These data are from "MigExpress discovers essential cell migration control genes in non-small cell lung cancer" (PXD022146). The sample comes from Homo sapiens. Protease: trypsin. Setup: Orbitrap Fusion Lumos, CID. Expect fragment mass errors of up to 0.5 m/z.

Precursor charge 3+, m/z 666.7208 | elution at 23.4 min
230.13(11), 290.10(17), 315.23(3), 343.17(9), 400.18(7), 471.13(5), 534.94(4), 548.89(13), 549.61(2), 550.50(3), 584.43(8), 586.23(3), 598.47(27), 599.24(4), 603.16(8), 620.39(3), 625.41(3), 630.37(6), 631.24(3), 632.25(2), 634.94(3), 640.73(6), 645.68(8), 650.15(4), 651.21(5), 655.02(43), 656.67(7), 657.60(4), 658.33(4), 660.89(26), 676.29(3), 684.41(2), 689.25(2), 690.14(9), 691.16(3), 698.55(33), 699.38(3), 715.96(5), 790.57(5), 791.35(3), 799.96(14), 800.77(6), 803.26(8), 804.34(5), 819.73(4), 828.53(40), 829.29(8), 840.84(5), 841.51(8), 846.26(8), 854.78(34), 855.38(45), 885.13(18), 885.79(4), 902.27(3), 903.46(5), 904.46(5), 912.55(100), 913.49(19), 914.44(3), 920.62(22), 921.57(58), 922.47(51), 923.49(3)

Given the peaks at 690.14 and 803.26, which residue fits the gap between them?
Observed 113.12, residue mass 113.08, matched to leucine or isoleucine (L/I).

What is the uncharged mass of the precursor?
It comes to 1997.141 Da, via (m/z − 1.00728) × 3.

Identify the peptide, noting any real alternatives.
[TMT6plex]-LGPAGNK[TMT6plex]VISPSEDR
ID confidence: near certain, 99%

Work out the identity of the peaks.
290.10 -> y2 | 315.23 -> a1 | 343.17 -> b1 | 400.18 -> b2 | 548.89 -> b7(2+) | 598.47 -> b8(2+) | 603.16 -> y5 | 625.41 -> b5 | 630.37 -> y9(2+) | 655.02 -> b9(2+) | 660.89 -> prec-H2O(3+) | 690.14 -> y6 | 691.16 -> y6 iso1 | 698.55 -> b10(2+) | 715.96 -> y11(2+) | 799.96 -> y13(2+) | 803.26 -> y7 | 804.34 -> y7 iso1 | 828.53 -> y14(2+) | 855.38 -> b13(2+) | 902.27 -> y8 | 912.55 -> b14(2+)

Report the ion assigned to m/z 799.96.
The ion y13(2+) accounts for m/z 799.96: the last 13 residues (PAGNKVISPSEDR), charge 2+.

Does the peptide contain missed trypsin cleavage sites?
The missed-cleavage count is 1, with no cut after K7.

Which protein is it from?
Protein kinase C alpha type (PRKCA, P17252), residues 310 to 324.